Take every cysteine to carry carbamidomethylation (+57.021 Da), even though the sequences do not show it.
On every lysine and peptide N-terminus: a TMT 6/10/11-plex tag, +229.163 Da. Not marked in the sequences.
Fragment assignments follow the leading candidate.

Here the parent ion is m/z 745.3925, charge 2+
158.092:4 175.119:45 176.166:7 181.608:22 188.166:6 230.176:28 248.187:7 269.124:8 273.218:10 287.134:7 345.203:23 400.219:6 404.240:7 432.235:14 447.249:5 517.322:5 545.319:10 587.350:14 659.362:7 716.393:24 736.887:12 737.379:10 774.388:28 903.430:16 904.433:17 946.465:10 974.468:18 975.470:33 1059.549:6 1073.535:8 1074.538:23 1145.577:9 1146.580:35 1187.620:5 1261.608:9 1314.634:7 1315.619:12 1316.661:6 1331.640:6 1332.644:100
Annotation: y1 (175.119), b5 (774.388), y6 (716.393), b1 (345.203), b7 (974.468), b6 13C (904.433), b6 (903.430), y5 (587.350), b2 (432.235), p-NH3++ (736.887), b3 (545.319), y10 (1145.577), b8 (1073.535), a2 (404.240), y2-NH3 (287.134), b4 (659.362), y3-NH3 (400.219), a3 (517.322), y1-NH3 (158.092)
Ranked matches:
- DSINDEAVIER | 99%
Modified residues: only the fixed ones
Formula: C59[13C]4H105N16[15N]O24
Calculated monoisotopic mass: 1488.7623 Da
Backbone bonds with an ion: 9 of 10
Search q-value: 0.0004
Protein's organism: Escherichia coli

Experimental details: The sample material stems from Escherichia coli. Conditions of this sample: strain: DH5-alpha; material: cell lysate digest; medium: LB broth. Proteins were cut into peptides with trypsin. For these measurements the instrument was Orbitrap Fusion and fragmentation was done by HCD.